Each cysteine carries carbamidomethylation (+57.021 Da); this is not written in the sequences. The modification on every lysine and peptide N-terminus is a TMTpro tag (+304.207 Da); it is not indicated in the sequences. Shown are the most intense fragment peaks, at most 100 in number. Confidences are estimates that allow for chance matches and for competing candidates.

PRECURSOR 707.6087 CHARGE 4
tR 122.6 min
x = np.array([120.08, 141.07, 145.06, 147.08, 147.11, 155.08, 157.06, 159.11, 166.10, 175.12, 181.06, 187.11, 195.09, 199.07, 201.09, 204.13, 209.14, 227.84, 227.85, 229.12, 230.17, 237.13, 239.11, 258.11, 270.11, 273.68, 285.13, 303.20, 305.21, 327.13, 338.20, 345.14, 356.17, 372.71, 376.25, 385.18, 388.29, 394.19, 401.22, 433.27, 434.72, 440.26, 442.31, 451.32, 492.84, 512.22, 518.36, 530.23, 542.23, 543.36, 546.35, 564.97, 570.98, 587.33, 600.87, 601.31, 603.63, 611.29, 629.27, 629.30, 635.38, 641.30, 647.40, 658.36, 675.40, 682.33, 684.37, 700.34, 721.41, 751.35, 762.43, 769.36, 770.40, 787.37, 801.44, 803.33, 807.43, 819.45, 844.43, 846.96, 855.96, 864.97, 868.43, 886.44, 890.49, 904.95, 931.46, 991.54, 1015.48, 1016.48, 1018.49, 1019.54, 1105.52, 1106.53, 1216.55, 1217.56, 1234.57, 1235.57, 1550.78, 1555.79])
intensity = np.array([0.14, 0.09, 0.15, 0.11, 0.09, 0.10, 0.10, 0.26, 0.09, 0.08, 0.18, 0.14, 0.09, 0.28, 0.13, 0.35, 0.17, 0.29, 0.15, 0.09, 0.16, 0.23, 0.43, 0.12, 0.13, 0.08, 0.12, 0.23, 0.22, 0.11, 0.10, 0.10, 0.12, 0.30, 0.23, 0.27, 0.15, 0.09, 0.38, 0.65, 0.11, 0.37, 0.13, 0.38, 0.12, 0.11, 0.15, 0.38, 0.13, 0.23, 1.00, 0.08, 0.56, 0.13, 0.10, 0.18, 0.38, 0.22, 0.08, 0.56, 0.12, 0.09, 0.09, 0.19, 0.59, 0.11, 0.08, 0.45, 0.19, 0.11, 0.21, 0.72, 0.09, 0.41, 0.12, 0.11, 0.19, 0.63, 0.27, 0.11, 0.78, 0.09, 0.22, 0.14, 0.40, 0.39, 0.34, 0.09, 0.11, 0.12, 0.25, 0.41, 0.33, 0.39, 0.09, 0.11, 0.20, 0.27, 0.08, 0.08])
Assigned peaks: {"y1": 451.32, "y2^2": 442.31, "y3^2": 492.84, "y4^2": 543.36, "y5^2": 600.87, "y6^2": 684.37, "y8^2": 770.40, "y11^2": 904.95, "y11^3": 603.63, "b1": 376.25, "b2": 433.27, "b3": 546.35, "b4": 675.40, "b5": 762.43, "b6": 819.45, "b7": 890.49, "y6-98^2": 635.38, "y8-98^2": 721.41, "y10-98^2": 807.43, "y11-98^2": 855.96, "b6-18": 801.44, "a3": 518.36, "a4": 647.40, "GAE internal": 258.11, "PGD internal": 270.11, "PGDG internal": 327.13, "ESGA internal": 345.14, "tag ion": 305.21}
What it could be:
* AGLESGAEPGDGDS(ph)DTTKK, 0.99
Modified residues: phosphorylation on S14 | Chemical formula: C97[13C]21H195N24[15N]6O46P | Monoisotopic mass: 2826.4106 Da | Precursor mass error: -1.7 ppm | Intensity explained: 35% | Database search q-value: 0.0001 | Measured neutral mass: 2826.406 Da | Order not fixed by the main ion series: P9-D11, G12-D13

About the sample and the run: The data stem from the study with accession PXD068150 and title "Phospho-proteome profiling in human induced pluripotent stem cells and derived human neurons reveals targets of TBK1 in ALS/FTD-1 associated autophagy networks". The biological source of the sample is Homo sapiens. Conditions of this sample: method: TMTpro 18-plex, Orbitrap HCD MS2. Protein cleavage by trypsin. Fragmentation technique: HCD.